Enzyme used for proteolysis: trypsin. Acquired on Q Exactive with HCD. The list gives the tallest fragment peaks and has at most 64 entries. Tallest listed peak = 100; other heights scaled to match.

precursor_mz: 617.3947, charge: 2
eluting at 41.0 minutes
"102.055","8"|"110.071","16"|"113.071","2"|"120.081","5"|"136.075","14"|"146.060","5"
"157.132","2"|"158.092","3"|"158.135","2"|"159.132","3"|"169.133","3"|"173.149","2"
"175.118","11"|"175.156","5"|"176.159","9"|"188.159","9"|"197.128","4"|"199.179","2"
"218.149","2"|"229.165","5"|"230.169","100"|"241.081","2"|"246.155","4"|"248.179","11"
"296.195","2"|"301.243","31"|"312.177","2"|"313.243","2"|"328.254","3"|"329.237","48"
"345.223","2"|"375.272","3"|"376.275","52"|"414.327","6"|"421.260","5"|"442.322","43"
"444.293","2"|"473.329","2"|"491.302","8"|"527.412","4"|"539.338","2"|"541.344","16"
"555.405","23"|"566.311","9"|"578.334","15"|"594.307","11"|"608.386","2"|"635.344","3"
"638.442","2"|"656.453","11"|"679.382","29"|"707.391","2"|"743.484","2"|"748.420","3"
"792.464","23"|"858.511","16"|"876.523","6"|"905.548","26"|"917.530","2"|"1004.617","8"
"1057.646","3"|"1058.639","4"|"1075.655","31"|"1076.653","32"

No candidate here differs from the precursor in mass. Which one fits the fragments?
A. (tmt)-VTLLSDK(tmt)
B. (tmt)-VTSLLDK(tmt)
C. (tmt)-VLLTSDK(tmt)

C.

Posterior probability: 0.99
Peak labels:
  230.169 intact tag
  376.275 y(1)
  329.237 b(1)
  442.322 b(2)
  301.243 a(1)
  679.382 y(4)
  905.548 y(6)
  555.405 b(3)
  792.464 y(5)
  858.511 b(6)
  578.334 y(3)
  656.453 b(4)
  491.302 y(2)
  414.327 a(2)
  527.412 a(3)
  608.386 precursor-H2O 2+
  638.442 b(4)-H2O
  743.484 b(5)